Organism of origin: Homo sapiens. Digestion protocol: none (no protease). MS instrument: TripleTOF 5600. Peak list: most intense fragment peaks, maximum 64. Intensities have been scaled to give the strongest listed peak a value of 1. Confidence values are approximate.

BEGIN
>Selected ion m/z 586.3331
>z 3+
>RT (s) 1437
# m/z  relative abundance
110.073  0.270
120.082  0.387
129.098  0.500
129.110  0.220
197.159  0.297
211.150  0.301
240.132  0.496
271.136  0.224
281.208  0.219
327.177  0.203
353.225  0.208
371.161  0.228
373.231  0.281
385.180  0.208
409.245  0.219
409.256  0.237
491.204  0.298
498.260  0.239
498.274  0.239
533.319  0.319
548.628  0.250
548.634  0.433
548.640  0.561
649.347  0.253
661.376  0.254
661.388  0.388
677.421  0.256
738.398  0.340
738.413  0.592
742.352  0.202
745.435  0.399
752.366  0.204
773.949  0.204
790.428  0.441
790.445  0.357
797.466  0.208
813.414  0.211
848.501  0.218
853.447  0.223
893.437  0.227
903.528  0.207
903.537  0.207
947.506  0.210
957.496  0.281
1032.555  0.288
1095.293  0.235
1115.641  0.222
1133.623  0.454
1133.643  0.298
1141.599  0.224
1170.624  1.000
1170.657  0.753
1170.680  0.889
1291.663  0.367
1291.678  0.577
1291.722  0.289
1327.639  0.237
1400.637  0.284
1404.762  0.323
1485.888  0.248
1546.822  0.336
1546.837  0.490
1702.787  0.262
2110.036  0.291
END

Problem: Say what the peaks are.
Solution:
y6: 661.388
y7 +E: 790.445
y8 +I: 903.528
y9 +E: 1032.555
y10 +T: 1133.623
y12 +SA: 1291.678
y13 +L: 1404.762
y14++ +A: 738.413
y15 +A: 1546.837
y16+++ +P: 548.634
b4: 353.225

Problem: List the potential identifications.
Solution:
#1 LPAALSATEIEKSISAR (high, 99%)